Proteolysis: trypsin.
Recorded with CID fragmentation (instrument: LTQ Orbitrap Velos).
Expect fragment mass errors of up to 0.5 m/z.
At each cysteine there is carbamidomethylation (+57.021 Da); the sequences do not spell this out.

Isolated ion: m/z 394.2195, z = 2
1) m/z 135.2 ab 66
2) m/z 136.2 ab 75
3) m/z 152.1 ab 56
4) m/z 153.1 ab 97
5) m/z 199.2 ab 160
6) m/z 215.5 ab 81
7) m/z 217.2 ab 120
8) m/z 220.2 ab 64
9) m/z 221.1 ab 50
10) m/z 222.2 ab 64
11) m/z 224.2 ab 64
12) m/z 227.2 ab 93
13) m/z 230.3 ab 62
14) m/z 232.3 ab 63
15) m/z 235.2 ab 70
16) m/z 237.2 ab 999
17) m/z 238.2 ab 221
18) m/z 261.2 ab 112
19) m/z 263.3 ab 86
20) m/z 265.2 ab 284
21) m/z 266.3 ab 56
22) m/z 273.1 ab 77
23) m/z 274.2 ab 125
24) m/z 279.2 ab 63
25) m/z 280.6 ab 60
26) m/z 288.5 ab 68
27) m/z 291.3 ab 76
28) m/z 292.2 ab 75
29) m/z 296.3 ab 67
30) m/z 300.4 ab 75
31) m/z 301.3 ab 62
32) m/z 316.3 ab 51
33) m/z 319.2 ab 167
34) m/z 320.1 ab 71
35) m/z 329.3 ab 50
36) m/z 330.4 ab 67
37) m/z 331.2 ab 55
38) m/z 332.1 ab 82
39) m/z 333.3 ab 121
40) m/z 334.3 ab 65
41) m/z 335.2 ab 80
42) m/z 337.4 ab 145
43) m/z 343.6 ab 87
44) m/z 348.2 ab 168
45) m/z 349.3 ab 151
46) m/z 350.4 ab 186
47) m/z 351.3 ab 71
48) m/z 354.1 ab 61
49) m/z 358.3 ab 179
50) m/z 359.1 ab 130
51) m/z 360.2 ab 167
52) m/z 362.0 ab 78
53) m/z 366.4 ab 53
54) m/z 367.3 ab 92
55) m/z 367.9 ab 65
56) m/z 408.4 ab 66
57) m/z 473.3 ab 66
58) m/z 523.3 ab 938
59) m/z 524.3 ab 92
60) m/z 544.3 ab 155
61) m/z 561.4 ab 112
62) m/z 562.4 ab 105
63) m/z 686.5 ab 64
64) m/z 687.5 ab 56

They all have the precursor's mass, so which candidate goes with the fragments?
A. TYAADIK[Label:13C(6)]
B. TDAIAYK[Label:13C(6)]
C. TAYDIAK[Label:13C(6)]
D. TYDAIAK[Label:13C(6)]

D: TYDAIAK[Label:13C(6)]. Matched ions (b and y): 6 for A, 6 for B, 5 for C and 8 for D.

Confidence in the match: firm
What each peak is:
* 135.2 = y1-H2O+
* 153.1 = y1+
* 224.2 = y2+
* 237.2 = a2+
* 265.2 = b2+
* 319.2 = y3-H2O+
* 337.4 = y3+
* 408.4 = y4+
* 523.3 = y5+
* 524.3 = y5+ isotope
* 686.5 = y6+